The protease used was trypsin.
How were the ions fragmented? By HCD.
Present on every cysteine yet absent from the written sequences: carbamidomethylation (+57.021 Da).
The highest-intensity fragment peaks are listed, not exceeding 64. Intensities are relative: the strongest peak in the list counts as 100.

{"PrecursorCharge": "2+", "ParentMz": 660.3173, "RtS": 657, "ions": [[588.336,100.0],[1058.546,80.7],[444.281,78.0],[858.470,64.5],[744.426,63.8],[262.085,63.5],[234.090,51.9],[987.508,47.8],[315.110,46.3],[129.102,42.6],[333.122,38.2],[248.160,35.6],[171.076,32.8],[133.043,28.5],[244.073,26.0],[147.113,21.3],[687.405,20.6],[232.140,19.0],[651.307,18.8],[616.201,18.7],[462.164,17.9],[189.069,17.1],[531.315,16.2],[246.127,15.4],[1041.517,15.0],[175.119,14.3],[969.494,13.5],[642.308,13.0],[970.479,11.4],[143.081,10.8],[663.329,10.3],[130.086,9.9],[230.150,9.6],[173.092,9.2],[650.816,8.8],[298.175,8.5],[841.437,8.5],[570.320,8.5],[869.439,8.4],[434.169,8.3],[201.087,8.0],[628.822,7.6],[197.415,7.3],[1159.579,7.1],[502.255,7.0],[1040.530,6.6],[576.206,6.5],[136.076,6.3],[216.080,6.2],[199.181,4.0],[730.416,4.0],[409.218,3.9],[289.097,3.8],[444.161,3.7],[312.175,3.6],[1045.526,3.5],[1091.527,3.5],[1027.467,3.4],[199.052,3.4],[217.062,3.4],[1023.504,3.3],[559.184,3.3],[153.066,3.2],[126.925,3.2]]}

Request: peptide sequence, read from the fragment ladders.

The neutral mass calculated from the precursor m/z 660.3173 and charge 2+ is 1318.620 Da.

y series | from C-terminus | start H2O + H+ (19.018):
y1 147.113: +128.095 = K
y2 248.160: +101.047 = T
y4 444.281: +196.121 = a gap that could be P + V
y5 531.315: +87.034 = S
y6 588.336: +57.021 = G
y7 687.405: +99.069 = V
y8 744.426: +57.021 = G
y9 858.470: +114.044 = N
y10 987.508: +129.038 = E
y11 1058.546: +71.038 = A
Taking the last y ion from MH+ leaves 261.08 = a gap that could be C(+57.02) + T, or M(+15.99) + N

The b-ion series, read from the N-terminus, with a start of 1.007 (one proton):
b2 262.085: +261.078 = a gap that could be C(+57.02) + T, or M(+15.99) + N
b3 333.122: +71.037 = A
b4 462.164: +129.042 = E
b5 576.206: +114.042 = N

Result: (261.078 Da)AENGVGS(196.121 Da)TK, incomplete where a mass is shown.

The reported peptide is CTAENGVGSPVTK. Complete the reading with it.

C[+57.0215]T accounts for the 261.078 gap (calc. 261.078).
PV accounts for the 196.121 gap (calc. 196.121).
Peptide mass: 1318.619 Da (calculated).

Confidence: 0.99
Ions assigned: y1 +K at 147.113; y2 +T at 248.160; y4 +PV at 444.281; y5 +S at 531.315; y6 +G at 588.336; y7 +V at 687.405; y8 +G at 744.426; y9 +N at 858.470; y10 +E at 987.508; y11 +A at 1058.546; b2 +CT at 262.085; b3 +A at 333.122; b4 +E at 462.164; b5 +N at 576.206; y1-H2O at 129.102; y1-NH3 at 130.086; y2-H2O at 230.150; y6-H2O at 570.320; y9-NH3 at 841.437; y10-H2O at 969.494; y10-NH3 at 970.479; y11-H2O at 1040.530; y11-NH3 at 1041.517; b2-H2O at 244.073; b3-H2O at 315.110; b5-NH3 at 559.184; b6-NH3 at 616.201; a1 at 133.043; a2 at 234.090; a4 at 434.169; p-H2O 2+ at 651.307; internal TA at 173.092; internal AE at 201.087; internal PVT at 298.175